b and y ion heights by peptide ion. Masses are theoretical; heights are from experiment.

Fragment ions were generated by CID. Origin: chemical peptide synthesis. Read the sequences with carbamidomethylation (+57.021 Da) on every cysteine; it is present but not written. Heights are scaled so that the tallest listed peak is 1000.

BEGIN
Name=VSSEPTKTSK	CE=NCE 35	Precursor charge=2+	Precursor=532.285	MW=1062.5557
Product m/z | rel. int. | assignment
187.1077 | 84 | b2
234.1448 | 28 | y2
274.1397 | 15 | b3
331.1976 | 161 | y6²⁺
335.1925 | 61 | y3
365.1925 | 6 | b7²⁺
395.7189 | 31 | y7²⁺
403.1823 | 95 | b4
439.2349 | 532 | y8²⁺
463.2875 | 20 | y4
482.7509 | 878 | y9²⁺
564.3351 | 33 | y5
601.2828 | 9 | b6
661.3879 | 1000 | y6
729.3777 | 26 | b7
790.4305 | 147 | y7
830.4254 | 45 | b8
877.4625 | 312 | y8
917.4575 | 123 | b9
964.4946 | 86 | y9
END

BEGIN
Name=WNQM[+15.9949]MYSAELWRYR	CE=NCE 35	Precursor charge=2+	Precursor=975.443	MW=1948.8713
Product m/z | rel. int. | assignment
301.1295 | 14 | b2
338.1823 | 17 | y2
429.1881 | 18 | b3
494.2834 | 48 | y3
497.2669 | 13 | y7²⁺
540.7829 | 5 | y8²⁺
576.2235 | 14 | b4
622.3146 | 25 | y9²⁺
680.3627 | 40 | y4
707.2640 | 27 | b5
761.3525 | 23 | y11²⁺
793.4468 | 224 | y5
806.8554 | 23 | b12²⁺
825.3818 | 41 | y12²⁺
870.3273 | 48 | b6
882.4033 | 37 | y13²⁺
888.3871 | 25 | b13²⁺
922.4894 | 92 | y6
957.3593 | 1000 | b7
993.5265 | 27 | y7
1028.3965 | 13 | b8
1080.5585 | 39 | y8
1157.4391 | 29 | b9
1243.6218 | 8 | y9
1374.6624 | 20 | y10
1456.6024 | 11 | b11
1612.7035 | 27 | b12
1775.7668 | 35 | b13
END

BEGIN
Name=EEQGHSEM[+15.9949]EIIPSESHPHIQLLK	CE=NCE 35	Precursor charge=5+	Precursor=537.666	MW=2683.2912
Product m/z | rel. int. | assignment
187.1441 | 31 | y3²⁺
251.1657 | 15 | y6³⁺
251.1734 | 15 | y4²⁺
259.0925 | 15 | b2
260.1969 | 31 | y2
291.1194 | 4 | b5²⁺
329.2029 | 11 | y8³⁺
358.2136 | 24 | y9³⁺
373.2809 | 39 | y3
376.2449 | 8 | y6²⁺
387.1510 | 77 | b3
399.1566 | 18 | b7²⁺
401.2278 | 37 | y10³⁺
424.7713 | 71 | y7²⁺
430.2385 | 30 | y11³⁺
444.1725 | 33 | b4
462.5894 | 781 | y12³⁺
472.6743 | 159 | b8²⁺
493.3007 | 122 | y8²⁺
500.2841 | 252 | y13³⁺
501.3395 | 79 | y4
537.9788 | 4 | y14³⁺
580.9929 | 50 | y15³⁺
581.2314 | 50 | b5
593.7377 | 192 | b10²⁺
601.3380 | 32 | y10²⁺
614.4236 | 31 | y5
630.0048 | 93 | y16³⁺
644.8541 | 73 | y11²⁺
645.2793 | 63 | b17³⁺
668.2634 | 28 | b6
673.0189 | 19 | y17³⁺
690.9656 | 46 | b18³⁺
693.3804 | 1000 | y12²⁺
698.8061 | 50 | b12²⁺
728.6603 | 31 | b19³⁺
742.3221 | 22 | b13²⁺
747.7159 | 29 | y19³⁺
749.9225 | 76 | y13²⁺
751.4825 | 85 | y6
771.3464 | 25 | b20³⁺
797.3060 | 13 | b7
806.4645 | 11 | y14²⁺
806.8434 | 11 | b14²⁺
809.4093 | 4 | y21³⁺
846.7358 | 17 | b22³⁺
848.5353 | 78 | y7
850.3594 | 18 | b15²⁺
852.4235 | 7 | y22³⁺
944.3414 | 7 | b8
944.5035 | 7 | y16²⁺
985.5942 | 1 | y8
1052.5408 | 1 | y18²⁺
1073.3840 | 17 | b9
1186.4681 | 9 | b10
1213.6102 | 1 | y21²⁺
END